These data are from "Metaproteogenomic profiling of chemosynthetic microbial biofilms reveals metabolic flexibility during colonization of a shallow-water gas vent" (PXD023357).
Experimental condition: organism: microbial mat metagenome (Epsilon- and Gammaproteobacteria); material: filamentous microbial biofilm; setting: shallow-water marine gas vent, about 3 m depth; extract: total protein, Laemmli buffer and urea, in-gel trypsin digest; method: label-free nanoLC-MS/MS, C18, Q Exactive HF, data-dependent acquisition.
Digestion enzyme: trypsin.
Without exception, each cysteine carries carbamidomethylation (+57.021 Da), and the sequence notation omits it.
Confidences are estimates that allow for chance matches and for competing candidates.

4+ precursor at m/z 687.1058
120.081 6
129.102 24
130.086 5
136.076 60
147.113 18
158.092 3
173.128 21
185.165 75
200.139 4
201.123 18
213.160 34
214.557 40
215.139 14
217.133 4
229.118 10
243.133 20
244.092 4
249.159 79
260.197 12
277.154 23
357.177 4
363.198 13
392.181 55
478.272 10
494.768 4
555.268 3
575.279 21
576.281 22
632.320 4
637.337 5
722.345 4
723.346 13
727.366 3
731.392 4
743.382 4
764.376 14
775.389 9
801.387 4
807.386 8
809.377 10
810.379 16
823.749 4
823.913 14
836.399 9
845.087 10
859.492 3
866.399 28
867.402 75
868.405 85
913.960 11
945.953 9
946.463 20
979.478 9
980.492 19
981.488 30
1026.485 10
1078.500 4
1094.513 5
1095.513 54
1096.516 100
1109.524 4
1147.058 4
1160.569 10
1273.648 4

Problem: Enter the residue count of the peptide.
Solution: Number of residues: 24.

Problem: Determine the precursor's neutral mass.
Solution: The neutral mass is 2744.394 Da, from (m/z − 1.00728) × 4.

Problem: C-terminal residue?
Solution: It is lysine (K).

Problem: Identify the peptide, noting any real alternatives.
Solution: LVIENSSKPMPFELGDEKVNEEIK (near certain, 99%)

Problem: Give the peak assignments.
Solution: imm(F) = 120.081 | y1-H2O = 129.102 | y1-NH3 = 130.086 | y1 = 147.113 | a2 = 185.165 | b2 = 213.160 | y2 = 260.197 | y8^2 = 494.768 | y5 = 632.320 | y11^2 = 637.337 | y6 = 731.392 | b7 = 743.382 | y20^3 = 764.376 | y13^2 = 775.389 | y21^3 = 807.386 | y14^2 = 823.913 | y22^3 = 845.087 | y7 = 859.492 | y10 = 1160.569 | y11 = 1273.648
Likely interfering peptide: YIDIGSFPDTSR (2+, m/z 685.83): b2 = 277.154 | y3 = 363.198 | b3 = 392.181 | y5 = 575.279 | y6 = 722.345 | y7 = 809.377 | y8 = 866.399 | y9 = 979.478 | y10 = 1094.513